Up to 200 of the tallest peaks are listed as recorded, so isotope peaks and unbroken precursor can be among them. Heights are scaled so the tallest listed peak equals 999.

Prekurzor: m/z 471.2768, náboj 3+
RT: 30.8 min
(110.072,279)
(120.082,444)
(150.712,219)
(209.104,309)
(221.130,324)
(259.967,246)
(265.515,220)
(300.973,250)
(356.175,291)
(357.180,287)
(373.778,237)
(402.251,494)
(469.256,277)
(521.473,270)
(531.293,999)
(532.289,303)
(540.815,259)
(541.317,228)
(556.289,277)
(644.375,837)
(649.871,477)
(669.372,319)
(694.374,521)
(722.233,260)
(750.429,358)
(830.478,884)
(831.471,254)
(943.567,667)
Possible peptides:
* IFAHLSVLENLR (99%)
Modified residues: none | Elemental formula: C65H106N18O17 | Monoisotopic mass: 1410.7983 Da | Intensity explained: 71% | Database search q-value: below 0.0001 | Protein: ABC transporter ATP-binding protein (C3Y92_17480, A0A4P6HNV0) | Location: 87-98 | Observed mass: 1410.809 Da
Matched peaks:
immonium H	110.072
immonium F	120.082
int. AH	209.104
int. FAH	356.175
int. LEN	357.180
y3	402.251
b4	469.256
y4	531.293
y9-NH3 2+	532.289
y9 2+	540.815
y9 2+ M+1	541.317
y5	644.375
y11 2+	649.871
b6	669.372
b7-H2O	750.429
y7	830.478
y8	943.567

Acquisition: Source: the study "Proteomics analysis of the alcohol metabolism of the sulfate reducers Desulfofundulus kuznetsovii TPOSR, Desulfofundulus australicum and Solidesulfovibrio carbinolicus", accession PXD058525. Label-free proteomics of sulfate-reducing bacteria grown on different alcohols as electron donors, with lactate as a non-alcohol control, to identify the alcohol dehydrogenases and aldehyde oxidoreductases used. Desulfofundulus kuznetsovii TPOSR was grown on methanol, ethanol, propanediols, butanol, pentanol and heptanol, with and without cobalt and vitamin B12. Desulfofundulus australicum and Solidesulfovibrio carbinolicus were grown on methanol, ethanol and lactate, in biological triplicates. Mid-exponential cells pelleted, sonicated, reduced (DTT), urea-denatured, acrylamide-alkylated, protein aggregation capture on magnetic beads, on-bead trypsin digestion, C8 cleanup; label-free nLC-MS/MS on Orbitrap Exploris 480. Sample conditions: material: cells; genotype: wild type; treatment: electron donor: ethanol; dose: 20 mM; medium: sulfate basal medium with cobalt and vitamin B12; time: mid-exponential phase. The digestion used trypsin. MS/MS on Orbitrap Exploris 480, fragmentation by HCD.